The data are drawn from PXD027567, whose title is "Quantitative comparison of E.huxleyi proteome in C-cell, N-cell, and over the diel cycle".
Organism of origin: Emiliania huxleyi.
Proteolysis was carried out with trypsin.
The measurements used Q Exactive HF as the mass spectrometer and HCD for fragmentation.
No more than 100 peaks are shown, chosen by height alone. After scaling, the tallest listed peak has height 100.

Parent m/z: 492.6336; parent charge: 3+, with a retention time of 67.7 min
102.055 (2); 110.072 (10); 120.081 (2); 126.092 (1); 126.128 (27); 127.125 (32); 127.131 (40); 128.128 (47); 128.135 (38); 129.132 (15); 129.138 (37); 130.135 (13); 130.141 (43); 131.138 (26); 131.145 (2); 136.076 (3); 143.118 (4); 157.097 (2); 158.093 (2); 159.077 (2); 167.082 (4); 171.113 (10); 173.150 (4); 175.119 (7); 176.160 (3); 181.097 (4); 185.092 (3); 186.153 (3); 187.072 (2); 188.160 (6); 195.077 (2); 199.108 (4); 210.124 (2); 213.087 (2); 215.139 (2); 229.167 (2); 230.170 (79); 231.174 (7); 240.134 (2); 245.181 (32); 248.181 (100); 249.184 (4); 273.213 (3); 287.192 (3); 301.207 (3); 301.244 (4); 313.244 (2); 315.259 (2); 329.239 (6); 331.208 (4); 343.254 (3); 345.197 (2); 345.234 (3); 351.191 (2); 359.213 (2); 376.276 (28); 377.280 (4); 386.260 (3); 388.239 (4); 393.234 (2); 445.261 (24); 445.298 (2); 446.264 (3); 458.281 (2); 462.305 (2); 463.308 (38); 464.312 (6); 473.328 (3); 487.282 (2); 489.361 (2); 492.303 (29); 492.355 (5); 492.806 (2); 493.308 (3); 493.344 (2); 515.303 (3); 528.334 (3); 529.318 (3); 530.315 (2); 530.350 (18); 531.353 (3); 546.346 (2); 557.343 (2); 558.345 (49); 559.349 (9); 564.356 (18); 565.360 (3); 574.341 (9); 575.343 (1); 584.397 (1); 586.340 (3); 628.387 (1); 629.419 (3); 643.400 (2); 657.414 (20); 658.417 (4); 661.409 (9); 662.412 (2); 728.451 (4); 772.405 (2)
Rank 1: (tmt)-GTGIVASPTSK(tmt) (0.99)
PTMs: a TMT 6/10/11-plex tag on the N-terminus and a TMT 6/10/11-plex tag on K11
Molecular formula: C59[13C]8H116N14[15N]2O20
Calculated mass: 1474.8761 Da
Explained intensity: 66%
Cleavages seen: 10 of 10
Neutral mass: 1474.879 Da
Order taken from the database: none
Fragment matches: 126.13: reporter; 127.13: reporter; 127.13: reporter; 128.13: reporter; 128.14: reporter; 129.13: reporter; 129.14: reporter; 130.14: reporter; 130.14: reporter; 131.14: reporter; 131.15: reporter; 230.17: cleaved tag; 231.17: cleaved tag isotope; 287.19: b1; 331.21: y4++; 376.28: y1; 377.28: y1 isotope; 388.24: b2; 445.26: b3; 445.30: y2-H2O; 446.26: b3 isotope; 463.31: y2; 464.31: y2 isotope; 530.35: a4; 531.35: a4 isotope; 546.35: y3-H2O; 558.35: b4; 559.35: b4 isotope; 564.36: y3; 565.36: y3 isotope; 629.42: a5; 643.40: y4-H2O; 657.41: b5; 658.42: b5 isotope; 661.41: y4; 662.41: y4 isotope; 728.45: b6